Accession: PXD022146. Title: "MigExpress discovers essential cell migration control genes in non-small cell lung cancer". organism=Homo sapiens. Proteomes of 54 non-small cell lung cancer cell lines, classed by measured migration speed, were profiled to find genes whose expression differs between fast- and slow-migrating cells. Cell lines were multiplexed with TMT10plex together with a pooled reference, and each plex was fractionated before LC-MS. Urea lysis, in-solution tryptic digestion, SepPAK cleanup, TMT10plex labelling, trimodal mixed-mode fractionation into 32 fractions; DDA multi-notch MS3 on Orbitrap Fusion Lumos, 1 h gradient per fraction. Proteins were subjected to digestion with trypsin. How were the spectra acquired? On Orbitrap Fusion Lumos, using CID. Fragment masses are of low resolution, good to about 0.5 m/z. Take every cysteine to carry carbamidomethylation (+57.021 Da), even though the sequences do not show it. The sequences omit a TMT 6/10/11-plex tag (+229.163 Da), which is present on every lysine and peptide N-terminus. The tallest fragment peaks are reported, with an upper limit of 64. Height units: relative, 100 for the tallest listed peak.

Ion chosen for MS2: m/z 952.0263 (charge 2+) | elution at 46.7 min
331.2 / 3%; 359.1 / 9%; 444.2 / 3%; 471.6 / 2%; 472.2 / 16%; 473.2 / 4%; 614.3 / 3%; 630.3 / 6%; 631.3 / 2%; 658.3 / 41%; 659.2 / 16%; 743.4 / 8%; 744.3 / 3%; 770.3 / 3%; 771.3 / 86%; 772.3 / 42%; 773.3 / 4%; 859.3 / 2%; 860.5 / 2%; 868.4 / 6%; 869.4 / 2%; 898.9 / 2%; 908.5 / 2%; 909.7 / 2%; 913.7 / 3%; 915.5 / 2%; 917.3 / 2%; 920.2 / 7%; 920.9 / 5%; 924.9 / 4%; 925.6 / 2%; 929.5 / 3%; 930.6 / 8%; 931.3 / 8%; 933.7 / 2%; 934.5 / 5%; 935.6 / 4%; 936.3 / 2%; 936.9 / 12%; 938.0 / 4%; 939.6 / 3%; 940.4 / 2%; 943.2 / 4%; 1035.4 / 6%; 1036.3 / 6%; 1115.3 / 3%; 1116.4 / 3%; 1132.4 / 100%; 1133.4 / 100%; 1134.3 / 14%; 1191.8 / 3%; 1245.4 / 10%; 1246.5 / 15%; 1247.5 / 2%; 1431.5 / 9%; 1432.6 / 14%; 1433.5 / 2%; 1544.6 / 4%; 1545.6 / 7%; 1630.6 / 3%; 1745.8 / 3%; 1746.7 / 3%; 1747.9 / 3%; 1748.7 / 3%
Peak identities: y9 at 1132.4, b4 at 771.3, b4+i at 772.3, b3 at 658.3, b3+i at 659.2, b2 at 472.2, y10 at 1245.4, b1 at 359.1, y11 at 1431.5, a4 at 743.4, y7-H2O at 920.2, y8 at 1035.4, a3 at 630.3, b5 at 868.4, y12 at 1544.6, b2+i at 473.2, a2 at 444.2, a1 at 331.2, y9-NH3 at 1115.3, b5+i at 869.4
Suggested sequence: EIWLPPPQFYEVR (confidence 0.98)
Mods: only the fixed ones | Formula: C90[13C]4H136N19[15N]O22 | Precursor mass error: +7.2 ppm | Bond coverage: 5 of 12 | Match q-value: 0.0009 | Source protein: Acyl-coenzyme A diphosphatase NUDT19 (NUDT19, A8MXV4) | Location: 253-265 | Stretches of unproven order: P6-R13